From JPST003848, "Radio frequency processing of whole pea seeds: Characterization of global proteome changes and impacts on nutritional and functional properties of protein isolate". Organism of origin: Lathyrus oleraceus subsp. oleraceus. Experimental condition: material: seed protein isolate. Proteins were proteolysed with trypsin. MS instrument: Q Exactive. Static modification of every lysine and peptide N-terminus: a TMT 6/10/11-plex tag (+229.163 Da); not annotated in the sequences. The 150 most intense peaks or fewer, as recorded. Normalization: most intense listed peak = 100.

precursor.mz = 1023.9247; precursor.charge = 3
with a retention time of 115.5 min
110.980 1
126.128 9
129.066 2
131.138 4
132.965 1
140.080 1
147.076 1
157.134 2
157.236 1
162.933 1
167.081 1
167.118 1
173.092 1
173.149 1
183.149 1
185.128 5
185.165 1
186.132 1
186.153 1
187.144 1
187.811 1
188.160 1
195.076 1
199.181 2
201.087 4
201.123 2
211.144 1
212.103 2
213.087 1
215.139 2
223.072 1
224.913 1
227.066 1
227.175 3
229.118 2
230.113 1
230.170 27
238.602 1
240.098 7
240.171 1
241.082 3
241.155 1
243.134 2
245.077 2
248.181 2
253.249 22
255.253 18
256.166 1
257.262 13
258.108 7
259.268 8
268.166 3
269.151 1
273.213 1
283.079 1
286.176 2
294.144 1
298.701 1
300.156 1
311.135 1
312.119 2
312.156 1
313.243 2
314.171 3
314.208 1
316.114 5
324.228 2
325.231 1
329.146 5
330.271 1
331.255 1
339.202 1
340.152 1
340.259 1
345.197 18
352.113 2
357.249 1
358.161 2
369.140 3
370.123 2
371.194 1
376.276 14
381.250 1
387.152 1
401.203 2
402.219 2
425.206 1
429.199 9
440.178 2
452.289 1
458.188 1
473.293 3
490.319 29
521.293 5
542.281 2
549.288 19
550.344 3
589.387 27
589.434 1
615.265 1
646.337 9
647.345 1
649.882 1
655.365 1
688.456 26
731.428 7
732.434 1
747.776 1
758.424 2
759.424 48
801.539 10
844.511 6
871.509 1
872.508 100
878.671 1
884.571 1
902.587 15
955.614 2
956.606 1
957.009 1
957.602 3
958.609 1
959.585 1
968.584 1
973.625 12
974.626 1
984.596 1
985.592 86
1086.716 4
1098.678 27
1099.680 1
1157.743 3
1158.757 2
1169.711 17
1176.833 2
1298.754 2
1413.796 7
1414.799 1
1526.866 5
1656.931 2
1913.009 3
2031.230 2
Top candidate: N[Deamidated]GFPILIIAEDIEQEALATLVVNK, almost certain
Formula: C135[13C]8H235N29[15N]2O42; Calculated monoisotopic mass: 3068.7415 Da; Precursor error: +3.5 ppm; Intensity explained: 82%; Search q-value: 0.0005; Source protein: RuBisCO large subunit-binding protein subunit beta, chloroplastic (KIW84_060500, A0A9D4W1M3); Position in protein: 289-312; Residues the ladder does not order: D11-I12, E13-E15
Peak annotations:
126.128 tag reporter
131.138 tag reporter
157.134 int IA-CO
173.092 int AT
183.149 int PI-CO
185.128 int IA
186.132 int IA isotope
187.144 int TL-CO
199.181 int IL-CO
201.087 int AE
201.123 int DI-CO
211.144 int PI
215.139 int TL
227.066 int ED-H2O
227.175 int IL
229.118 int DI
230.113 int EQ-CO
230.170 intact tag
240.098 int EQ-H2O
243.134 int IE
245.077 int ED
256.166 int ALA
258.108 int EQ
268.166 int LAT-H2O
286.176 int LAT
311.135 int QEA-H2O
314.171 int IAE
314.208 int TLV
316.114 int AED
324.228 int PIL
325.231 int PIL isotope
329.146 int QEA
340.152 int EDI-H2O
340.259 int ILI
345.197 b1
358.161 int EDI
369.140 int EQE-H2O
371.194 int IEQ
376.276 y1
387.152 int EQE
402.219 b2
429.199 int IAED
458.188 int EQEA
473.293 y2-NH3
490.319 y2
521.293 a3
549.288 b3
589.387 y3
646.337 b4
647.345 b4 isotope
688.456 y4
731.428 a5
732.434 a5 isotope
759.424 b5
801.539 y5
844.511 a6
872.508 b6
884.571 y6-H2O
902.587 y6
955.614 y7-H2O
957.602 a7
958.609 a7 isotope
973.625 y7
974.626 y7 isotope
985.592 b7
1086.716 y8
1098.678 b8
1099.680 b8 isotope
1157.743 y9
1158.757 y9 isotope
1169.711 b9
1298.754 b10
1526.866 b12
1913.009 b15